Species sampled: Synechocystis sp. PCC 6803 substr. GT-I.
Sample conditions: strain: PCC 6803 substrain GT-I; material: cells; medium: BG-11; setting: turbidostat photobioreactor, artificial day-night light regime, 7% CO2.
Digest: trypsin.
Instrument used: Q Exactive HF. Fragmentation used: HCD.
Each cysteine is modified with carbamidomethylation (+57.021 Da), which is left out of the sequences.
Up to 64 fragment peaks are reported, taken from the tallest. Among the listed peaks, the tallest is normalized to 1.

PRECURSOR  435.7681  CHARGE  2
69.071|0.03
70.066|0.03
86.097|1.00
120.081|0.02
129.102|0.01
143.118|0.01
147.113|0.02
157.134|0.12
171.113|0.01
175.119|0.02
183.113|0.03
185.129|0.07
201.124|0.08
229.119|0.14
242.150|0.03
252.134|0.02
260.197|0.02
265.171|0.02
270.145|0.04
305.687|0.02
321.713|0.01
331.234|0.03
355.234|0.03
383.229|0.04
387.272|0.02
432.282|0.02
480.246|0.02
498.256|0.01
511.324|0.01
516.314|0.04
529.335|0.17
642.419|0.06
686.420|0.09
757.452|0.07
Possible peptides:
#1 IDLPTALK (prob. 99%)
Modified residues: none
Chemical formula: C40H71N9O12
Calculated mass: 869.5222 Da
Explained intensity: 84%
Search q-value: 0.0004
From protein: Ferredoxin-dependent glutamate synthase 2 (gltS, P55038)
Taxon: Synechocystis sp.
Observed mass: 869.522 Da
Ion assignments: y1 = 147.113; y2 = 260.197; y3 = 331.234; y4 = 432.282; y5 = 529.335; y5^2 = 265.171; y6 = 642.419; y6^2 = 321.713; y7 = 757.452; b2 = 229.119; y1-18 = 129.102; y5-18 = 511.324; a2 = 201.124; int(AL-28) = 157.134; int(AL) = 185.129; int(PTA-18) = 252.134; int(PTA) = 270.145; int(LPTA) = 383.229; Imm-P = 70.066; Imm-L/I = 86.097